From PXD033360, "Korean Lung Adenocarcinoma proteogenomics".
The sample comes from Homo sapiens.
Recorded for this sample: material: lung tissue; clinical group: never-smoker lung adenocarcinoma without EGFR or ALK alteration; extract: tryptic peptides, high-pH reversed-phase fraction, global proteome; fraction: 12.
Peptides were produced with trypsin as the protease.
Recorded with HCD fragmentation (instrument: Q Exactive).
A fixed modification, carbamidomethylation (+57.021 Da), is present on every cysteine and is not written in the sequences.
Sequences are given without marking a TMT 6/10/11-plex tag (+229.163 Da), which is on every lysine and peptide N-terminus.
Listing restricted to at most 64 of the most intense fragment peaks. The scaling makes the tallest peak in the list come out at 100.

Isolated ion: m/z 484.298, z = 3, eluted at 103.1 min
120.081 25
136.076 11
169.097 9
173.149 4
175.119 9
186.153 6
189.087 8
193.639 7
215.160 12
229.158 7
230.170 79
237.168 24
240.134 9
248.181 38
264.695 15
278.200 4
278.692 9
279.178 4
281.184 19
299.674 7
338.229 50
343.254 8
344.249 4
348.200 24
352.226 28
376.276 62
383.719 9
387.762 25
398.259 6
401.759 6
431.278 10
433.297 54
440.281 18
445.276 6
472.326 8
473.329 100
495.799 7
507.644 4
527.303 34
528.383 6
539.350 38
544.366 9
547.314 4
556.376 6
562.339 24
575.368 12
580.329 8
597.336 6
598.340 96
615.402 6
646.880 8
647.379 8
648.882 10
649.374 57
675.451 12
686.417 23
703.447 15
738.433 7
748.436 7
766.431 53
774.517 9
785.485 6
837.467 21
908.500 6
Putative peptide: RAVFVSEGK (99%)
Chemical formula: C60[13C]8H113N15[15N]2O17
Explained intensity: 40%
Bonds covered: 8 of 8
Organism: Homo sapiens
Measured neutral mass: 1449.872 Da
Order not fixed by the main ion series: none
Ion assignments: 120.081 is imm. F; 193.639 is b1++; 229.158 is b2++; 230.170 is tag ion; 278.692 is b3++; 352.226 is b4++; 376.276 is y1; 401.759 is b5++; 433.297 is y2; 440.281 is b2-NH3; 445.276 is b6++; 528.383 is a3; 539.350 is b3-NH3; 556.376 is b3; 562.339 is y3; 649.374 is y4; 675.451 is a4; 686.417 is b4-NH3; 703.447 is b4; 748.436 is y5; 785.485 is b5-NH3